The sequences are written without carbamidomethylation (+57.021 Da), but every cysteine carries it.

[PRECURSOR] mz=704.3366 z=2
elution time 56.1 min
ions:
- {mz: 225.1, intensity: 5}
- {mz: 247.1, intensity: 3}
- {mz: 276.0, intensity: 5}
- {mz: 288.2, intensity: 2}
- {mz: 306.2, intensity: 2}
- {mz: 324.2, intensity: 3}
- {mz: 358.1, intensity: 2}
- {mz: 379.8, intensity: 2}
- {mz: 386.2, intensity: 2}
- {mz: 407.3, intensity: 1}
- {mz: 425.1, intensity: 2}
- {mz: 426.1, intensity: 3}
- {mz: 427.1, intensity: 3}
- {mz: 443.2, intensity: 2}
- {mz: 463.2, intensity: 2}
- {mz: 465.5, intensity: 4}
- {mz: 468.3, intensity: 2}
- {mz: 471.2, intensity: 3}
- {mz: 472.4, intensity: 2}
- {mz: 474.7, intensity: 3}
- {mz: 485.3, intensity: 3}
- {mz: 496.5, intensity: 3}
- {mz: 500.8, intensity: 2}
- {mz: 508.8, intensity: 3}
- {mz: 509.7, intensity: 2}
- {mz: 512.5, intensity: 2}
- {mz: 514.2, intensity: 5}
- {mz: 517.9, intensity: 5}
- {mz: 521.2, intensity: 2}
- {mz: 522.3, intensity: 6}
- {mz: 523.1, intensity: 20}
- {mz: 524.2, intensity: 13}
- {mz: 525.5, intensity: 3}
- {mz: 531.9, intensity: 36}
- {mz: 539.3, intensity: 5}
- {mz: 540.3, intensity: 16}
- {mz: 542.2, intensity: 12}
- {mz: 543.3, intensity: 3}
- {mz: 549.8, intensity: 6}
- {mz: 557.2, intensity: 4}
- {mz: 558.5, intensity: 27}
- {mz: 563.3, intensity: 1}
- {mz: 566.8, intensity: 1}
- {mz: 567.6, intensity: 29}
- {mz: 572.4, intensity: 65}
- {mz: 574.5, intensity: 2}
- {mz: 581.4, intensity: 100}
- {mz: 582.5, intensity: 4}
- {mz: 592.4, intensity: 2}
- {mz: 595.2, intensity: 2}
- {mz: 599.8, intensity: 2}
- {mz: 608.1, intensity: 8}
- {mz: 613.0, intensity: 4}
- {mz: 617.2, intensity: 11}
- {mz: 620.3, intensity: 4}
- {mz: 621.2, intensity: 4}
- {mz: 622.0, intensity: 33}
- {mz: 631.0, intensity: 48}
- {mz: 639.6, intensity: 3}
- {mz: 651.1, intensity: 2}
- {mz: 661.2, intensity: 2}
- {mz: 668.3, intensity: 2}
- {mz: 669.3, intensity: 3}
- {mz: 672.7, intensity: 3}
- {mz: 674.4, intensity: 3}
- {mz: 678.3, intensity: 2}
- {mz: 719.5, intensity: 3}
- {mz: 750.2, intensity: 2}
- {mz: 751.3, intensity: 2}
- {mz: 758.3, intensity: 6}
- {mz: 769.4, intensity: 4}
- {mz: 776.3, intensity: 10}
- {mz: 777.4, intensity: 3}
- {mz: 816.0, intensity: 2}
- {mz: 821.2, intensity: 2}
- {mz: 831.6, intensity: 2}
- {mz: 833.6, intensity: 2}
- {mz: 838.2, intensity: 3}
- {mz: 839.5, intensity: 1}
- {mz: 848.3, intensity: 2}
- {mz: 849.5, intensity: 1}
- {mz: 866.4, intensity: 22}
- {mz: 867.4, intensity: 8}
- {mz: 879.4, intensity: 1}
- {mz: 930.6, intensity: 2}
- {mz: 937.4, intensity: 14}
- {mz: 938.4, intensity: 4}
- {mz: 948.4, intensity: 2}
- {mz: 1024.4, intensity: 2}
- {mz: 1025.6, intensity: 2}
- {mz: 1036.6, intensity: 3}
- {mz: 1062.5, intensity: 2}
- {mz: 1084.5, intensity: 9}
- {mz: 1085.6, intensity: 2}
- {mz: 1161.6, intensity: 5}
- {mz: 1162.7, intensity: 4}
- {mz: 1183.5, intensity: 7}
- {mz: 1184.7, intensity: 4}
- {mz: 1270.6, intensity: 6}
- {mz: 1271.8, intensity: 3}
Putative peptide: HSVFAPHGDNVVE
How sure: 99%
Monoisotopic mass: 1406.6579 Da
Error: +0.5 ppm
Explained intensity: 61%
Bonds covered: 11 of 12
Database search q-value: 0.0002
Order taken from the database: G8-D9
What each peak is: 225.1 -> b2, 247.1 -> y2, 324.2 -> b3, 471.2 -> b4, 514.2 -> a5, 531.9 -> b10++, 542.2 -> b5, 543.3 -> b5 iso1, 557.2 -> y5-H2O, 572.4 -> b11-H2O++, 581.4 -> b11++, 621.2 -> b6-H2O, 622.0 -> b12-H2O++, 631.0 -> b12++, 758.3 -> b7-H2O, 769.4 -> y7, 776.3 -> b7, 777.4 -> b7 iso1, 848.3 -> y8-H2O, 849.5 -> y8-H2O iso1, 866.4 -> y8, 867.4 -> y8 iso1, 937.4 -> y9, 938.4 -> y9 iso1, 948.4 -> b9, 1062.5 -> b10, 1084.5 -> y10, 1085.6 -> y10 iso1, 1161.6 -> b11, 1162.7 -> b11 iso1, 1183.5 -> y11, 1184.7 -> y11 iso1, 1270.6 -> y12

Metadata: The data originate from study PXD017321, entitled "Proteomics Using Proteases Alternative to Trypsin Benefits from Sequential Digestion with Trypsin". Species: Schizosaccharomyces pombe OY26. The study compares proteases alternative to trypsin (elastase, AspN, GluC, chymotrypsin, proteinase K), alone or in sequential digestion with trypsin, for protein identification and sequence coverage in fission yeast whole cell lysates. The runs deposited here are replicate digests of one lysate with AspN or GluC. The sample: strain: oy26; material: whole cell lysate; extract: in-gel digest with GluC. Digestion of the proteins employed Glu-C. Instrument used: LTQ Orbitrap Elite. Fragmentation used: CID. Fragment masses are of low resolution, good to about 0.5 m/z.